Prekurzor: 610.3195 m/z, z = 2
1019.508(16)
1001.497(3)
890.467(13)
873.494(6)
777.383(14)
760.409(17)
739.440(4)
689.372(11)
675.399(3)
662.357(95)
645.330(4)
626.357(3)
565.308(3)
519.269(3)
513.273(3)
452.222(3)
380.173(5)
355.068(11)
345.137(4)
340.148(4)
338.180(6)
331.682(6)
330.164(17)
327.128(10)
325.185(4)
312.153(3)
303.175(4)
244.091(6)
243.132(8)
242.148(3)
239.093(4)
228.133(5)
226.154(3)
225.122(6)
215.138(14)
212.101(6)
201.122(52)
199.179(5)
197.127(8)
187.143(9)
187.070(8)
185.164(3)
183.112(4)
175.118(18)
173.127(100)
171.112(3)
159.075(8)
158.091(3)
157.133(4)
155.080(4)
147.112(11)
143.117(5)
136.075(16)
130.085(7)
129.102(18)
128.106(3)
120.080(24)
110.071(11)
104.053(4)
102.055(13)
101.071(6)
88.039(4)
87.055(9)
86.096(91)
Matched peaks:
y1 +R 175.118
y2 +Y 338.180
y4 +NL 565.308
y5 +P 662.357
y5^2 331.682
y6 +D 777.383
y7 +L 890.467
y8 +E 1019.508
b2 +SL 201.122
b3 +E 330.164
y1-17 158.091
y5-17 645.330
y8-18 1001.497
b2-18 183.112
b3-18 312.153
a2 173.127
internal-PN 212.101
internal-LE-28 215.138
internal-LE-18 225.122
internal-NL 228.133
internal-LE 243.132
internal-PNL 325.185
internal-DPN 327.128
L/I immonium 86.096
N immonium 87.055
D immonium 88.039
E immonium 102.055
Y immonium 136.075
ID: SLELDPNLYR - confident, 99%
Formula: C54H86N14O18
Calculated mass: 1218.6245 Da
Precursor mass error: -0.0 ppm
From protein: Myosin-9 (MYH9, A0A671YF00)
Organism: Sparus aurata
Precursor neutral mass: 1218.624 Da
Residues the ladder does not order: S1-L2, N7-L8

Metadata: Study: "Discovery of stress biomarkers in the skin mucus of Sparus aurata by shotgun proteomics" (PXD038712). Taxonomy: Sparus aurata. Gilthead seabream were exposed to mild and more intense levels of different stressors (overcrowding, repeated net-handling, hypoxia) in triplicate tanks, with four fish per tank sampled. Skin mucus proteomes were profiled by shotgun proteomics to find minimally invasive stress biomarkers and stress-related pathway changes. Sample conditions: material: skin mucus; treatment: hypoxia. Digest: trypsin. Instrument: Q Exactive.